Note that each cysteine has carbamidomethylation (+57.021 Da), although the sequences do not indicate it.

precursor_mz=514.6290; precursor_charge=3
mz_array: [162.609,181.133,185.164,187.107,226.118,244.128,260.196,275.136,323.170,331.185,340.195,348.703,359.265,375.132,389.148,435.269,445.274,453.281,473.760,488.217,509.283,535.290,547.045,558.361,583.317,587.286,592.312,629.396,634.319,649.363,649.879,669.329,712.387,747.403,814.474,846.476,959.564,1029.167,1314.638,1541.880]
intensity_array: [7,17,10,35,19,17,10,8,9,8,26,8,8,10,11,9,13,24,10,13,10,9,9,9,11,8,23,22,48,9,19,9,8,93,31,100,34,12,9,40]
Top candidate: KDPNKLVLCDVLK
Confidence in the match: 99%
Modifications: only the fixed ones
Chemical formula: C68H120N18O20S
Theoretical neutral mass: 1540.8647 Da
Intensity explained: 62%
Backbone bonds with an ion: 7 of 12
From protein: Glutamine synthetase (glulb, A0A6P6PCG8)
Stretches of unproven order: K1-D2, P3-K5, C9-D10, L12-K13
Fragment annotation: 226.118: b2-H2O+, 244.128: b2+, 260.196: y2+, 323.170: b3-H2O+, 340.195: b6-NH3++, 348.703: b6++, 359.265: y3+, 375.132: internal CDV, 389.148: internal LCD, 453.281: internal PNKL, 488.217: internal VLCD, 583.317: b5+, 592.312: b10++, 634.319: y5+, 649.879: y11++, 747.403: y6+, 846.476: y7+, 959.564: y8+
Looks chimeric with: DVNAAIANIK (2+, m/z 514.79): 445.274: y4+, 558.361: y5+, 629.396: y6+, 814.474: y8+

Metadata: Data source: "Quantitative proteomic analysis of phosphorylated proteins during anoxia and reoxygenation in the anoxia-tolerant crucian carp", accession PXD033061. In terms of species, the sample is from Carassius carassius. The sample: material: brain; extract: phosphopeptides (TiO2 enrichment). Enzymatic digestion was performed using trypsin. The instrument was Q Exactive.